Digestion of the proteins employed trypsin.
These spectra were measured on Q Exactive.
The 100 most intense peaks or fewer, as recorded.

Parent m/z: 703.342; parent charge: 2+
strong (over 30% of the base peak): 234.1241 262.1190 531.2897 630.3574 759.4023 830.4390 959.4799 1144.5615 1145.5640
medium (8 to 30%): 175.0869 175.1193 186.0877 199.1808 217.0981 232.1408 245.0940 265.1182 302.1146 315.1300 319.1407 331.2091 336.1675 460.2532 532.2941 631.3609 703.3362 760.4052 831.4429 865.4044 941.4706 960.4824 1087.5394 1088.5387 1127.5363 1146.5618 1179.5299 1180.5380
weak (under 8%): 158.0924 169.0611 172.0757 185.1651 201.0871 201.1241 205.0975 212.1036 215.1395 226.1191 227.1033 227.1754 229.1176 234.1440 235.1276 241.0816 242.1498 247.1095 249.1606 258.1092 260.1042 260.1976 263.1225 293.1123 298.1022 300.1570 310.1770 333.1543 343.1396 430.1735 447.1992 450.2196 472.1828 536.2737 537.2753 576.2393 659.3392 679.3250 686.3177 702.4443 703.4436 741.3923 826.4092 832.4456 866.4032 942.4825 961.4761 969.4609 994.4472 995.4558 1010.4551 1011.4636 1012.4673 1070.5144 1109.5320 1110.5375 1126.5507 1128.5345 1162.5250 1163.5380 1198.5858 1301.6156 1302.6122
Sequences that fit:
1) NFGQEAEVAEVGR: 0.99
Mods: none | Matched intensity: 73% | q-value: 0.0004 | Precursor neutral mass: 1404.669 Da | Residues whose order the peaks leave open: N1-F2
Fragment ions: {"158.0924": "y(1)-NH3", "175.1193": "y(1)", "186.0877": "int(GQ)", "201.0871": "int(EA)", "201.1241": "int(EV-CO)", "205.0975": "int(FG)", "229.1176": "int(EV)", "232.1408": "y(2)", "234.1241": "a(2)", "235.1276": "a(2)+i", "245.0940": "b(2)-NH3", "258.1092": "int(QE)", "262.1190": "b(2)", "263.1225": "b(2)+i", "300.1570": "int(AEV)", "302.1146": "b(3)-NH3", "315.1300": "int(GQE)", "319.1407": "b(3)", "331.2091": "y(3)", "333.1543": "int(FGQ)", "430.1735": "b(4)-NH3", "447.1992": "b(4)", "460.2532": "y(4)", "531.2897": "y(5)", "532.2941": "y(5)+i", "576.2393": "b(5)", "630.3574": "y(6)", "631.3609": "y(6)+i", "703.3362": "precursor^2", "741.3923": "y(7)-H2O", "759.4023": "y(7)", "760.4052": "y(7)+i", "830.4390": "y(8)", "831.4429": "y(8)+i", "832.4456": "y(8)+2i", "941.4706": "y(9)-H2O", "959.4799": "y(9)", "960.4824": "y(9)+i", "1070.5144": "y(10)-NH3", "1087.5394": "y(10)", "1088.5387": "y(10)+i", "1126.5507": "y(11)-H2O", "1127.5363": "y(11)-NH3", "1128.5345": "y(11)-NH3+i", "1144.5615": "y(11)", "1145.5640": "y(11)+i", "1146.5618": "y(11)+2i"}